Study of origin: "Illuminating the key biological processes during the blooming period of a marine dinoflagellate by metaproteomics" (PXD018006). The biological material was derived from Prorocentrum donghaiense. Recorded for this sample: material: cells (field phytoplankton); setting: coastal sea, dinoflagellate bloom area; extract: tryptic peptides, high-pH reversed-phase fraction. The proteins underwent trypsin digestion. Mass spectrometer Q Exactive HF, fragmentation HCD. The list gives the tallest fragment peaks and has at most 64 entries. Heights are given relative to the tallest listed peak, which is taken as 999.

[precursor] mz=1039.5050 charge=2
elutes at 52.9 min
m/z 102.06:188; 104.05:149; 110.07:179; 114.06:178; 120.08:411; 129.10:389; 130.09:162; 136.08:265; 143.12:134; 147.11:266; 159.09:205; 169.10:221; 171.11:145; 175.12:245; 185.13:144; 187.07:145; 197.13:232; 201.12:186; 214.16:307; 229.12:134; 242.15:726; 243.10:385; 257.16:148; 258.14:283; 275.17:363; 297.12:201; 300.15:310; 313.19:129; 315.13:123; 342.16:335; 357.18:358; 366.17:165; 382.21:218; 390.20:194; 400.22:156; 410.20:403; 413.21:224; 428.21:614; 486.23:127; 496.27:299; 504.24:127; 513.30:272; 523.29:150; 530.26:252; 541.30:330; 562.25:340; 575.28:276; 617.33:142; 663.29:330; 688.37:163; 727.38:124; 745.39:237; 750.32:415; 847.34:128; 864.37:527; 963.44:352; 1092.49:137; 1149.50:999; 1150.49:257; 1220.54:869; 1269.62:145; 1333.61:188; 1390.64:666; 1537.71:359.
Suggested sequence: AGIAN(+0.98)LFGLAGEVNSTGDDQK [99%]
Mods: deamidation on N5 | Formula: C88H140N24O34 | Theoretical neutral mass: 2076.9964 Da | Mass error: -0.4 ppm | Share of listed intensity explained: 71% | Bond coverage: 17 of 20 | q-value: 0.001 | Protein: Fructose-1,6-bisphosphatase, cytosolic (PCOR1329_LOCUS28817, A0ABN9SFS9) | Neutral mass: 2076.995 Da
Interpreted peaks: 147.11 y1 | 275.17 y2 | 390.20 y3 | 562.25 y5 | 663.29 y6 | 750.32 y7 | 864.37 y8 | 963.44 y9 | 1092.49 y10 | 1149.50 y11 | 1220.54 y12 | 1390.64 y14 | 1537.71 y15 | 242.15 b3 | 313.19 b4 | 428.21 b5 | 541.30 b6 | 688.37 b7 | 745.39 b8 | 129.10 y1-H2O | 130.09 y1-NH3 | 257.16 y2-H2O | 258.14 y2-NH3 | 847.34 y8-NH3 | 410.20 b5-H2O | 523.29 b6-H2O | 727.38 b8-H2O | 214.16 a3 | 400.22 a5 | 513.30 a6 | 143.12 int. GI-CO | 171.11 int. GI | 185.13 int. IA | 187.07 int. AN(+0.98) | 201.12 int. N(+0.98)L-CO | 229.12 int. N(+0.98)L | 300.15 int. IAN(+0.98) | 357.18 int. GIAN(+0.98) | 102.06 imm E | 120.08 imm F